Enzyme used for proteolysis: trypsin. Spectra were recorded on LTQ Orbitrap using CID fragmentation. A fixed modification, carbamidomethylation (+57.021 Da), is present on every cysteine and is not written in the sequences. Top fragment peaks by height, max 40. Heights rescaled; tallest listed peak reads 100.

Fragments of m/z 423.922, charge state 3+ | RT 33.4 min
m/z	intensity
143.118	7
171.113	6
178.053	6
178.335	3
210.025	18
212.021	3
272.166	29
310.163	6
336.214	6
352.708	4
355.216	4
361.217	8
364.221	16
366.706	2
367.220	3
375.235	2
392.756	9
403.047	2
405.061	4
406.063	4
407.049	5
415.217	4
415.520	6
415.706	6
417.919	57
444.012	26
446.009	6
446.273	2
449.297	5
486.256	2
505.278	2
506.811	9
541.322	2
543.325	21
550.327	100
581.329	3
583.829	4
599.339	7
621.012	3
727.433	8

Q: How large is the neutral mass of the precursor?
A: First m/z − 1.00728, then × 3: 1268.744 Da.

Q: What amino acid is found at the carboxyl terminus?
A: Residue: arginine (R).

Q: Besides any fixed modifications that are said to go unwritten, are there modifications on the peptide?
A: None to report.

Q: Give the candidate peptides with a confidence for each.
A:
#1 GLSDILKPALSR | confident

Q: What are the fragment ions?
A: 143.12 a2; 171.11 b2; 272.17 y5^2; 336.21 y6^2; 355.22 b7-H2O^2; 364.22 b7^2; 367.22 y10^3; 375.24 y3; 392.76 y7^2; 417.92 precursor-H2O^3; 446.27 y4; 449.30 y8^2; 486.26 b5; 506.81 y9^2; 541.32 y10-H2O^2; 543.33 y5; 550.33 y10^2; 581.33 b6-H2O; 599.34 b6; 727.43 b7